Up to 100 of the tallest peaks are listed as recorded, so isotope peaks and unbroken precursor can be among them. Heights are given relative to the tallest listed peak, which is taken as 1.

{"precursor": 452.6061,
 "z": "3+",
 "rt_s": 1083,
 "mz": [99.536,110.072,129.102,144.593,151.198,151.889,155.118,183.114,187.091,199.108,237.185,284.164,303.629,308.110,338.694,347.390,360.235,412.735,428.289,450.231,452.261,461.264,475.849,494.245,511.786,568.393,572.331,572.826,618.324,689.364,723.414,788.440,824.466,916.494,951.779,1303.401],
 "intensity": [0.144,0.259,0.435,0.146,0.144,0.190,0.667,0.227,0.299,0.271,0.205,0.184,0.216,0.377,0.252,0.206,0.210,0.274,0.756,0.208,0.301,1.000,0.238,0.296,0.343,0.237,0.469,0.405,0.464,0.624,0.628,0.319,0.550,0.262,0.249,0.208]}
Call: VLKVQVAEEGKR
ID confidence: 99%
Alternative assignments: nothing close
Modifications: none
Molecular formula: C59H106N18O18
Calculated monoisotopic mass: 1354.7932 Da
Explained intensity: 23%
Bonds covered: 6 of 11
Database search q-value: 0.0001
Protein's organism: Homo sapiens
Order taken from the database: V1-L2, K3-V4, G10-R12
Assignments: y3 at 360.235, y8-NH3++ at 450.231, b5 at 568.393, y10++ at 572.331, y5 at 618.324, y6 at 689.364, y7 at 788.440, y8 at 916.494

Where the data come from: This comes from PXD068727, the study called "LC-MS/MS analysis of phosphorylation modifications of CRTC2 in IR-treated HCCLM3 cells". The sample was obtained from Homo sapiens. Experimental condition: strain: HCCLM3; material: cells; treatment: ionizing irradiation; extract: CRTC2 pull-down, tryptic digest. Enzyme: trypsin. MS/MS on Orbitrap Eclipse, fragmentation by HCD.